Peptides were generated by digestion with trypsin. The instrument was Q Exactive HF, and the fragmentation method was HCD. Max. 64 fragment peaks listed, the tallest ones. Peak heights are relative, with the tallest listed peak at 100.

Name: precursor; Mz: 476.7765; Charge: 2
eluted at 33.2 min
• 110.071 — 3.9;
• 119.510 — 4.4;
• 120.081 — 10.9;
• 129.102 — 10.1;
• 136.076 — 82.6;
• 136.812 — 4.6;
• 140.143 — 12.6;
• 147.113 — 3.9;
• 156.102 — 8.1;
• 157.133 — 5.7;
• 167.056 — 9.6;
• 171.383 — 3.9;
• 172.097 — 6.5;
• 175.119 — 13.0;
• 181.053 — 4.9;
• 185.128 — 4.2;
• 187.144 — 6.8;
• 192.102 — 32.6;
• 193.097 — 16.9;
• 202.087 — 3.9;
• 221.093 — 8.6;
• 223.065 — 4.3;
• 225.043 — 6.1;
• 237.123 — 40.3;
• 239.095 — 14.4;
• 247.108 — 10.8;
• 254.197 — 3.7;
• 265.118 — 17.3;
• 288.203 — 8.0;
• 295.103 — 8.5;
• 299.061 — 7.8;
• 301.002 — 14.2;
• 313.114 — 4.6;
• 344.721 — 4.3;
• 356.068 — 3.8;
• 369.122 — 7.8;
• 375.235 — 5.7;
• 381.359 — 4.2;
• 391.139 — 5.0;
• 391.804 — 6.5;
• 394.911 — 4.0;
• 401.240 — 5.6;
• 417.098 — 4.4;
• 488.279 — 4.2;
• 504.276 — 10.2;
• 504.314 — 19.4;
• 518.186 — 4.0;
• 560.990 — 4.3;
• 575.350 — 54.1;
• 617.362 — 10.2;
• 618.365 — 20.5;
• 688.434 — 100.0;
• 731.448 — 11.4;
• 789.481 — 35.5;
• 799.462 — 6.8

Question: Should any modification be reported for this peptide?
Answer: Reportable modification: yes; lactylation on K4.

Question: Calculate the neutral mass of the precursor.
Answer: Neutral mass = 2 × (m/z − 1.00728) = 951.538 Da.

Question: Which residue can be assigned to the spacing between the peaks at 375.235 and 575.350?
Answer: A difference of 200.115 is observed; it matches lysine (K) with lactylation, residue mass 200.116.

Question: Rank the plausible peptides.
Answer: YTLK(+72.02)SLR
Estimated confidence: 0.90
Also possible: none

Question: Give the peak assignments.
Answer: 688.43: y5, 136.08: imm. Y, 575.35: y4, 237.12: a2, 789.48: y6, 265.12: b2, 175.12: y1, 247.11: b2-H2O, 288.20: y2, 375.24: y3, 401.24: LK(+72.02)S internal, 344.72: y5 2+

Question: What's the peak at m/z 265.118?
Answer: m/z: 265.118 | Ion: b2 | Description: the first 2 residues (YT), charge 1+

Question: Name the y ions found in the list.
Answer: y1, y2, y3, y4, y5 and y6.